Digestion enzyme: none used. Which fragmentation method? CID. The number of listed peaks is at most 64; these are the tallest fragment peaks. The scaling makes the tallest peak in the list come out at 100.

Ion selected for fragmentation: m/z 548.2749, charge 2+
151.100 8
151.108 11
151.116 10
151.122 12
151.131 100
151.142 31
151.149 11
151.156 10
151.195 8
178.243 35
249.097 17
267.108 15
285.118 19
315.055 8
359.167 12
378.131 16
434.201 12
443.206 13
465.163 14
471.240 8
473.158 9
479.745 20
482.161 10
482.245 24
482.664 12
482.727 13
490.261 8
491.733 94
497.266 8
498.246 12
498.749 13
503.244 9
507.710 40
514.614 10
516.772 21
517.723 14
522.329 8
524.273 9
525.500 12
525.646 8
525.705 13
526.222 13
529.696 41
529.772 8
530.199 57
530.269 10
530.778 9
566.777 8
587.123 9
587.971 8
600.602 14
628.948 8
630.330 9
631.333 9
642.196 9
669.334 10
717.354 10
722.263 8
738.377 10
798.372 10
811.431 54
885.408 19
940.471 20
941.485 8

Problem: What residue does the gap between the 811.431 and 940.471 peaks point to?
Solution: Here the gap is 129.040, a match for glutamate (E) with its residue mass of 129.043.

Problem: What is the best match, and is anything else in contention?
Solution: LPSELRDEH
Conf.: confident

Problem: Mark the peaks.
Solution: 285.12 = y2, 669.33 = y5, 798.37 = y6, 885.41 = y7, 443.21 = y7^2+, 491.73 = y8^2+, 811.43 = b7, 940.47 = b8, 267.11 = y2-H2O, 434.20 = y7-H2O^2+, 482.73 = y8-H2O^2+
Likely interfering peptide: KIMEQSPDM(+15.99) (2+, m/z 547.75): 378.13 = y3, 465.16 = y4, 630.33 = b5, 717.35 = b6, 722.26 = y6